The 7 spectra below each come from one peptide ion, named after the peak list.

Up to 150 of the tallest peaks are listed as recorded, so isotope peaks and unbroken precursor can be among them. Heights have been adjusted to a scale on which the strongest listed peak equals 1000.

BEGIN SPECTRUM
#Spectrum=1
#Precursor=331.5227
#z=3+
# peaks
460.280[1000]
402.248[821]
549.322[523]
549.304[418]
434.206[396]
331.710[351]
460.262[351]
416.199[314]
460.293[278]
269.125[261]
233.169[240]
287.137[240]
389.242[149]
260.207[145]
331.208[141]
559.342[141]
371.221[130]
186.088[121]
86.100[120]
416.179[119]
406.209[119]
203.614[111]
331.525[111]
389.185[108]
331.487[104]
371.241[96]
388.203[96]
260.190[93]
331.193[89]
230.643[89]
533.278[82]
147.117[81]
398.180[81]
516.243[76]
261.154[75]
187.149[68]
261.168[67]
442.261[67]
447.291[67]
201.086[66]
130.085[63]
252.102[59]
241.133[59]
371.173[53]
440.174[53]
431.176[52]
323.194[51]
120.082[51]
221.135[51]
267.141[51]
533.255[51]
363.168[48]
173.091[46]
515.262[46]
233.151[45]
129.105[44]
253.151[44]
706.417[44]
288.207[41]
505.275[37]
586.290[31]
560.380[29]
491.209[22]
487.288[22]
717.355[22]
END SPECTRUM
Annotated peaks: y3 389.242; y4 460.280; y4(2+) 230.643; y6 706.417; b2 186.088; b3 287.137; b4 434.206; b5 533.278; y1-17 130.085; b3-18 269.125; b4-18 416.199; b5-18 515.262; b5-17 516.243; a4 406.209; int. NTF 363.168; immonium F 120.082
Call: ANTFVAELK
Certainty: very high, 99%
Modifications: none
Taxon: Homo sapiens

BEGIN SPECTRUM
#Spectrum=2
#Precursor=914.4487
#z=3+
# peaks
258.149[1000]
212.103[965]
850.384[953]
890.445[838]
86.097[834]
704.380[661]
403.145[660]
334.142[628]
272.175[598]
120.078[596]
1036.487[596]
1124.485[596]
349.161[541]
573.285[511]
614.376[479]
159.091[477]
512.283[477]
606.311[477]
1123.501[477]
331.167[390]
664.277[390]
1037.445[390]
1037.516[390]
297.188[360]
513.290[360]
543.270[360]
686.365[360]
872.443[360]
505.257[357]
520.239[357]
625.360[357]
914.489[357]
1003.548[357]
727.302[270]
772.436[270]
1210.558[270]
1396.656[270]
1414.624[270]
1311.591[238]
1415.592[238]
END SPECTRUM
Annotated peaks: y5 505.257; y6 606.311; y8 850.384; y10 1036.487; y11 1123.501; y12 1210.558; y14 1414.624; b3 258.149; b6 704.380; b7 890.445; b8 1003.548; y3-18 331.167; y14-18 1396.656; b6-18 686.365; b7-18 872.443; int. PN 212.103; int. DETG 403.145; int. WFW 520.239; immonium L/I 86.097; immonium F 120.078; immonium W 159.091
Call: SGLLWFWLPNIGFSSSVDETGVDSK
Certainty: high, 90%
Modifications: none
Taxon: Homo sapiens

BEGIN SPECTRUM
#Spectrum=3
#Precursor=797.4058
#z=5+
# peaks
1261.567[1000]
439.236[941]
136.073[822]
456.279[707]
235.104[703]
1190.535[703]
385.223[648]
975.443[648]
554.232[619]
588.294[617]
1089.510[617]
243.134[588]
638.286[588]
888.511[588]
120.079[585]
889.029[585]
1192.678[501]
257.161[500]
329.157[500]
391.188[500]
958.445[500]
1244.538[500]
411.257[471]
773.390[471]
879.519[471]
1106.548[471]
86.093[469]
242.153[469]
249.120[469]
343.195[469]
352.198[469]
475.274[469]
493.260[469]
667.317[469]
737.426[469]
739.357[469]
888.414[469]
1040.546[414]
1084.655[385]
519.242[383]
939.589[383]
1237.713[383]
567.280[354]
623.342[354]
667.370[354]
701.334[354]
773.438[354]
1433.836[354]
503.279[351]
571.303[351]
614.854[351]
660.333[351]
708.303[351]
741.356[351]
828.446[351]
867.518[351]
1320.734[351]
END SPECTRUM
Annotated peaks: y7 773.390; y8 888.414; y9 975.443; y11 1190.535; y12 1261.567; b3 343.195; b4 456.279; b8 867.518; y2-18 257.161; y12-17 1244.538; b6-18 623.342; b7-17 737.426; b11-18(2+) 614.854; b16-18(2+) 888.511; immonium F 120.079; immonium Y 136.073
Call: QTIIQGILIEHLYGLTVFENYLYATNSDNANAQQK
Certainty: high, 90%
Modifications: none
Taxon: Homo sapiens

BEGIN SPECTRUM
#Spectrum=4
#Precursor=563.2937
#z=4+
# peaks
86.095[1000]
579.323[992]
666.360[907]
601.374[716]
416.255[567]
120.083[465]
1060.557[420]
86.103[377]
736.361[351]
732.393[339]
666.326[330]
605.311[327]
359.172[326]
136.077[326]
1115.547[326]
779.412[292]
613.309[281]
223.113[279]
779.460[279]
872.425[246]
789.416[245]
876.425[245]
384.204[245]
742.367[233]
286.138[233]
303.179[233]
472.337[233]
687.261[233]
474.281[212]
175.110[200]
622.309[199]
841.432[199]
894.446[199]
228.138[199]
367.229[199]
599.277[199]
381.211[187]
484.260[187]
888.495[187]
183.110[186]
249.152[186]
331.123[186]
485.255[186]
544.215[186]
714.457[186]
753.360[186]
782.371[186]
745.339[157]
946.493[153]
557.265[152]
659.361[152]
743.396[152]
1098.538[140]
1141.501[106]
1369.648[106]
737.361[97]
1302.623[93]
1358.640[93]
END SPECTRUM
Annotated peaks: y2 303.179; y3 416.255; y4 579.323; y5 666.360; b2 228.138; b4 484.260; b9 1115.547; b10(2+) 622.309; b12(2+) 736.361; y6-18(2+) 381.211; b5-18 613.309; b9-17 1098.538; int. FVH 384.204; immonium L/I 86.095; immonium F 120.083; immonium Y 136.077
Call: LNQQFVHFTQLDLSYLQR
Certainty: very high, 99%
Modifications: none
Taxon: Homo sapiens

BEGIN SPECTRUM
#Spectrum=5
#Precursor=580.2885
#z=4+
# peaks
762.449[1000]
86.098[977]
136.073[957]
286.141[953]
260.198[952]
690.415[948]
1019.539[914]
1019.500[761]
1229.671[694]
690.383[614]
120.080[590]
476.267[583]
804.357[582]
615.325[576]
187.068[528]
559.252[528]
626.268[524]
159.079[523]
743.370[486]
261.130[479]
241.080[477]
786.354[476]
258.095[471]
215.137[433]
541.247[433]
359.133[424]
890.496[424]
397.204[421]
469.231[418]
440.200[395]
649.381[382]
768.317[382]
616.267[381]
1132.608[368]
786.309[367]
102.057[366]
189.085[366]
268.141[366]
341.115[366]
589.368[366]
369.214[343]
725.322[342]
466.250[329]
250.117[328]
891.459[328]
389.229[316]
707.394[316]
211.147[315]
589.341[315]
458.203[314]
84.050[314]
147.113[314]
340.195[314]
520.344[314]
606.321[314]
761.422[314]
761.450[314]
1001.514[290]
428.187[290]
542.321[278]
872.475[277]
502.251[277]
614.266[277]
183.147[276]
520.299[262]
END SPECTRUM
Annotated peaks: y1 147.113; y2 260.198; y4 476.267; y5 589.368; y6 690.415; y7 761.450; y8 890.496; y9 1019.539; y10 1132.608; y11 1229.671; y11(2+) 615.325; b2 187.068; b3 286.141; y8-18 872.475; y9-18 1001.514; y11-18(2+) 606.321; b6-18 626.268; b7-18 725.322; a2 159.079; int. ASPL 369.214; int. PLEE 469.231; int. PC(cam)TVT 559.252; immonium L/I 86.098; immonium E 102.057
Call: GEVPC(cam)TVTSASPLEEATLSELK
Certainty: very high, 99%
Modifications: carbamidomethylation on C5
Taxon: Homo sapiens

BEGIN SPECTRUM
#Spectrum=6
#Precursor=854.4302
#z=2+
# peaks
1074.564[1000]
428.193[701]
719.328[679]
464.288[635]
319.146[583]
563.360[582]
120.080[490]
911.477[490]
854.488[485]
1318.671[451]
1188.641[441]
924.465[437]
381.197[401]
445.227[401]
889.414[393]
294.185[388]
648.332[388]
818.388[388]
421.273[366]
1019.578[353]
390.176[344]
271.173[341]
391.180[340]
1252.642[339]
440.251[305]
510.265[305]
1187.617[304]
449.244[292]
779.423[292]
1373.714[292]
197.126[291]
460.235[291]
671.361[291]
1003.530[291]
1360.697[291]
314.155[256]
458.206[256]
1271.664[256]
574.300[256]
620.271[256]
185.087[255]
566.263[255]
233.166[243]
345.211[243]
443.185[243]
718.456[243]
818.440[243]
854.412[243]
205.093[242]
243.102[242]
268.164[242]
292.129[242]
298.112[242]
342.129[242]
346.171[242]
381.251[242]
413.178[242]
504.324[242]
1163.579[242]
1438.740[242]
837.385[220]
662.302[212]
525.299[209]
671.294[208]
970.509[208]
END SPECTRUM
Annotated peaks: y2 294.185; y4 464.288; y5 563.360; y9 1074.564; y11 1318.671; b3 319.146; b4 390.176; immonium F 120.080
Call: FGNAMLYGYQVGLFK
Certainty: high, 90%
Modifications: none
Taxon: Homo sapiens

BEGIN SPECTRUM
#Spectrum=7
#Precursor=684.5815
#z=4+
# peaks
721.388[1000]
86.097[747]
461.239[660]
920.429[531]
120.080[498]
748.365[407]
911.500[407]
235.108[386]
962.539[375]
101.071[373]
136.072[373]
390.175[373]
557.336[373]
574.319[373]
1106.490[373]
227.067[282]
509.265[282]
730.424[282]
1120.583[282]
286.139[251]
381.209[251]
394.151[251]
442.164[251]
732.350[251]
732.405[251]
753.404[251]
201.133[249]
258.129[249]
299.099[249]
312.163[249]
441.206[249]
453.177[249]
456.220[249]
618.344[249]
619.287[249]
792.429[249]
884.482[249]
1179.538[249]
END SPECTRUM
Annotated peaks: y4 461.239; y5 574.319; y6 721.388; y7 792.429; y9 962.539; b4(2+) 258.129; b7 920.429; b8 1106.490; immonium L/I 86.097; immonium Q 101.071; immonium F 120.080; immonium Y 136.072
Call: KRDDYLEWPEYFMAVAFLSAQR
Certainty: high, 90%
Modifications: none
Taxon: Homo sapiens

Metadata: organism=Homo sapiens. For digestion, trypsin was used. Run on TripleTOF 5600.